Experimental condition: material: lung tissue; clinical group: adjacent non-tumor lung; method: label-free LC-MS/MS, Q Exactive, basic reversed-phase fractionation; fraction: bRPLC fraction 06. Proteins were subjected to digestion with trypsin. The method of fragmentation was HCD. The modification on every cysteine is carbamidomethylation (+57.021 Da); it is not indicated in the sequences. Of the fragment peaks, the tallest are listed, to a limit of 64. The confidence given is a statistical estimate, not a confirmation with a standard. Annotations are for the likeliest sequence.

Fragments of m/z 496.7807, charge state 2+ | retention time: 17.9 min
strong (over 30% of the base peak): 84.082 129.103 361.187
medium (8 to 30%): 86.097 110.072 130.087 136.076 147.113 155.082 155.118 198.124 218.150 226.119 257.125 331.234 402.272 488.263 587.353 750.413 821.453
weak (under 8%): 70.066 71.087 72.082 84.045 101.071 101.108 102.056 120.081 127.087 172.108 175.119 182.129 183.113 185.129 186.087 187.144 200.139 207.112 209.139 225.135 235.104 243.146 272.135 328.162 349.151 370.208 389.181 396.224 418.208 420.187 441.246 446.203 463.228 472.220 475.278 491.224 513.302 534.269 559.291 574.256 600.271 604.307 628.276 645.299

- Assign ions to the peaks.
  Q-17 immonium 84.045 | K-17 immonium 84.082 | L/I immonium 86.097 | Q immonium 101.071 | K immonium 101.108 | y1-18 129.103 | y1-17 130.087 | Y immonium 136.076 | y1 147.113 | b1 172.108 | y2-18 200.139 | y2 218.150 | b2-18 225.135 | b2-17 226.119 | b2 243.146 | int GQA 257.125 | y3 331.234 | int YGQ 349.151 | int GQAL 370.208 | b3-17 389.181 | y4 402.272 | int AYGQ 420.187 | b4-17 446.203 | b4 463.228 | precursor-17^2 488.263 | y5-17 513.302 | y6 587.353 | b6-17 645.299 | y7 750.413 | y8 821.453

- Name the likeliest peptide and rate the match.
  [+43.0058]-KAYGQALAK (very high, 99%)